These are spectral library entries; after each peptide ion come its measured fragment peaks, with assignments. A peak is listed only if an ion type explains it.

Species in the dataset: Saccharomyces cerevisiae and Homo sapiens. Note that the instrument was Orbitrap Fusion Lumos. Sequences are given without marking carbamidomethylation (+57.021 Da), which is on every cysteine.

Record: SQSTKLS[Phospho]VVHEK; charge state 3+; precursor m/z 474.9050
129.103 100 y1-H2O
130.087 12 y1-NH3
147.113 22 y1
199.072 13 b2-NH3
216.099 40 b2
258.146 19 y2-H2O
276.156 18 y2
413.215 26 y3
461.282 19 y8-H3PO4^2+
510.269 12 y8^2+
512.285 12 y4
555.322 86 y10-H3PO4^2+
604.310 34 y10^2+
659.824 19 y11-NH3^2+
680.373 23 y6-H3PO4
793.460 57 y7-H3PO4
921.553 12 y8-H3PO4
Chance of being right: 0.99

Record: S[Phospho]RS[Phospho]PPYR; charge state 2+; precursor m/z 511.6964
112.087 7 R-NH3 immonium
157.109 4 y1-H2O
175.119 19 y1
226.130 3 b2-H3PO4
393.129 15 b3-H3PO4
419.190 3 y6-H2O^2+
462.709 100 precursor-H3PO4^2+
532.290 35 y4
601.311 5 y5-H3PO4
750.298 3 b6-H3PO4
Chance of being right: 0.99

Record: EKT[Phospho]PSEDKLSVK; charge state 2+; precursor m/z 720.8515
129.102 53 y1-H2O
130.087 11 y1-NH3
147.113 24 y1
240.135 88 b2-H2O
246.182 9 y2
258.146 27 b2
333.214 14 y3
341.182 27 b3-H3PO4
421.150 13 b3-H2O
501.778 11 y9^2+
543.298 71 y10-H3PO4^2+
671.866 49 precursor-H3PO4^2+
689.423 11 y6
711.848 54 precursor-H2O^2+
712.349 61 precursor-H2O^2+ isotope
905.493 12 y8
984.541 13 y9-H2O
1002.548 100 y9
1085.586 49 y10-H3PO4
Chance of being right: 0.99